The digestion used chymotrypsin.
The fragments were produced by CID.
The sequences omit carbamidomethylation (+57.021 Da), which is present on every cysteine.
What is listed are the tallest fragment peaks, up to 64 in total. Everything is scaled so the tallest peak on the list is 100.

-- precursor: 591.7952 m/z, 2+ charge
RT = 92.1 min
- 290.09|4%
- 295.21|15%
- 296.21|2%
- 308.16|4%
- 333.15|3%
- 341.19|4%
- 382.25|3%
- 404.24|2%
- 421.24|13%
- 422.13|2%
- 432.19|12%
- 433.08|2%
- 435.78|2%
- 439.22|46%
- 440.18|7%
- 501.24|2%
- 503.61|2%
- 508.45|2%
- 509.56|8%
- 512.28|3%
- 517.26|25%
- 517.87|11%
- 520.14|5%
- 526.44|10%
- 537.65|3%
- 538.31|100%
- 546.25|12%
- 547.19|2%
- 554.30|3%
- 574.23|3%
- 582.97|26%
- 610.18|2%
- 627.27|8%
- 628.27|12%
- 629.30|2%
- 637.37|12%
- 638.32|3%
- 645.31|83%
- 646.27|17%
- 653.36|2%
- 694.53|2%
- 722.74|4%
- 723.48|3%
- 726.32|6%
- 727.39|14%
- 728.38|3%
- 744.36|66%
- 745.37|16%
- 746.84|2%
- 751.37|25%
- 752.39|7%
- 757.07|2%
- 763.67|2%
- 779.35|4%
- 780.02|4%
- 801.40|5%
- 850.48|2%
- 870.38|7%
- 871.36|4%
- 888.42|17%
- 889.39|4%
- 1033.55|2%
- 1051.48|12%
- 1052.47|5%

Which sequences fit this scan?
#1 ATCVNVVGSYL, 99%

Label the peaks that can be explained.
432.19 is b4, 439.22 is y4, 538.31 is y5, 546.25 is b5, 627.27 is b6-H2O, 628.27 is b6-NH3, 637.37 is y6, 645.31 is b6, 744.36 is b7, 745.37 is b7 13C, 801.40 is b8, 850.48 is y8, 870.38 is b9-H2O, 888.42 is b9, 1051.48 is b10, 1052.47 is b10 13C